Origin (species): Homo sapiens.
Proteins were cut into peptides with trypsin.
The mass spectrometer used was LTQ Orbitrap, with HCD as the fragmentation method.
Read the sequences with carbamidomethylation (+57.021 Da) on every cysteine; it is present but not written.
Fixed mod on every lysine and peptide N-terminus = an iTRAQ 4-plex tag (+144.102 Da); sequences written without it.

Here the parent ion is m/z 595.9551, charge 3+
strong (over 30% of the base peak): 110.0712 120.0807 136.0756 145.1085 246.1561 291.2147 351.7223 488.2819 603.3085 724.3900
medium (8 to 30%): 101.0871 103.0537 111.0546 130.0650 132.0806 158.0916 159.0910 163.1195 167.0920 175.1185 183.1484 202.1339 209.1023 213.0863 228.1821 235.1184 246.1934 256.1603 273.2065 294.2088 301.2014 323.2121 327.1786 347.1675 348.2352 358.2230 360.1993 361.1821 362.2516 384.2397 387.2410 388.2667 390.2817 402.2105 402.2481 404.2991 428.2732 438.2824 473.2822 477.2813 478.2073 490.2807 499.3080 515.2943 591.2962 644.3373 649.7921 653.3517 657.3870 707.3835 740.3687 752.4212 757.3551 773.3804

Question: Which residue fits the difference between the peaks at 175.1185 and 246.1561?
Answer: The gap is 71.0376, which matches alanine (A), residue mass 71.0371.

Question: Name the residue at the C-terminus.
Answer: R, that is, arginine.

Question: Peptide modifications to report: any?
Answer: No.

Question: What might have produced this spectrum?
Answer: QELEEICHDLEAR, probability 99%

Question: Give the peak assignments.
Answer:
m/z 110.0712: H immonium
m/z 603.3085: y5+
m/z 145.1085: tag ion
m/z 488.2819: y4+
m/z 246.1561: y2+
m/z 740.3687: y6+
m/z 773.3804: b5+
m/z 175.1185: y1+
m/z 644.3373: b4+
m/z 515.2943: b3+
m/z 158.0916: y1-NH3+
m/z 402.2105: b2+
m/z 649.7921: b9++
m/z 757.3551: y12++